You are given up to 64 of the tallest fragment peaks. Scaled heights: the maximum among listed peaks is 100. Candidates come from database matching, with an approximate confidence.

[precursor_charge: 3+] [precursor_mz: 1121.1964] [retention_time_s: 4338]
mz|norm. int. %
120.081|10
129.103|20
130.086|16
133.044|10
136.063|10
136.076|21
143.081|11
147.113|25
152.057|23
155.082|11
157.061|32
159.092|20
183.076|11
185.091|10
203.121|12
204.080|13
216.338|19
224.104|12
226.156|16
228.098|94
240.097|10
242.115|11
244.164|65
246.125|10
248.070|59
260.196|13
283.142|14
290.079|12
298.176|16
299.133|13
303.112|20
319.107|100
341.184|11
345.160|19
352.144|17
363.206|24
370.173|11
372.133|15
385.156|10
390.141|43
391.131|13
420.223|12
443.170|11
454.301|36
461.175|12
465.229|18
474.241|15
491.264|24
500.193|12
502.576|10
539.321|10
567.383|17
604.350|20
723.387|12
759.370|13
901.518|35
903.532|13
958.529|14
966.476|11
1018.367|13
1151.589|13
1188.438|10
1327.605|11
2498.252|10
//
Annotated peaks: y1-H2O (129.103); y1-NH3 (130.086); imm(C(cam)) (133.044); imm(Y) (136.076); y1 (147.113); y2-H2O (226.156); y2 (244.164); b3 (352.144); y4 (454.301); b4 (465.229); y5 (567.383); b8 (1018.367); b10-H2O (1188.438)
Rank 1: (+26)-MGHIC(cam)DDYTSLC(cam)APGSVVEQC(cam)STSILPLPK (prob. 40%)

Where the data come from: The protease used was trypsin. Spectra were acquired on Q Exactive HF.